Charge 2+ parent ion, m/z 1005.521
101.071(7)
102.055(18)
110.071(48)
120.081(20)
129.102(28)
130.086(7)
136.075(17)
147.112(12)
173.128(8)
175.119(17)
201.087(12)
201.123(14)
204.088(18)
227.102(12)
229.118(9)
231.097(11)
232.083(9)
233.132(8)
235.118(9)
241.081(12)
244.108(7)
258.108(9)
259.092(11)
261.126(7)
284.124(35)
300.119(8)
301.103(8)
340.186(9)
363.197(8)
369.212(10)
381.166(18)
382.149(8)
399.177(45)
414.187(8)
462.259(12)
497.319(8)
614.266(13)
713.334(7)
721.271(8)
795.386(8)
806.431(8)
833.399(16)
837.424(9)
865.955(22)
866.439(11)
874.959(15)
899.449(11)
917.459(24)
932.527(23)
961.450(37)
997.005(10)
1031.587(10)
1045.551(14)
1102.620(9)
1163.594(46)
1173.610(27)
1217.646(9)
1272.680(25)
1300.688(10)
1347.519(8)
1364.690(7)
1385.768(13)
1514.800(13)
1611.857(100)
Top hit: FNHPEIVQLVSELEAER
Assignment confidence: 99%
Modified residues: none
Elemental formula: C89H140N24O29
Calculated monoisotopic mass: 2009.0218 Da
Matched intensity: 49%
Cleavages seen: 9 of 16
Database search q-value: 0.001
Organism: Homo sapiens
Measured neutral mass: 2009.027 Da
Order taken from the database: F1-N2, L9-V10, S11-E16
Peak assignments: 101.071 = immonium Q, 102.055 = immonium E, 110.071 = immonium H, 120.081 = immonium F, 175.119 = y1, 201.087 = int EA, 227.102 = int PE, 235.118 = int HP, 244.108 = b2-H2O, 340.186 = int PEI, 381.166 = b3-H2O, 382.149 = b3-NH3, 399.177 = b3, 806.431 = y14^2+, 833.399 = y7, 837.424 = b7, 865.955 = y15-H2O^2+, 874.959 = y15^2+, 997.005 = prec-NH3^2+, 1045.551 = y9, 1173.610 = y10, 1272.680 = y11, 1385.768 = y12, 1514.800 = y13, 1611.857 = y14

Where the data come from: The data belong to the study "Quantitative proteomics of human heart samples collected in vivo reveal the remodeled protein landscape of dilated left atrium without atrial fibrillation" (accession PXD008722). The origin of the sample is Homo sapiens. Sample details: material: right atrium biopsy; clinical group: mitral valve regurgitation; fraction: 4. For digestion, trypsin was used. Mass spectrometer Q Exactive, fragmentation HCD.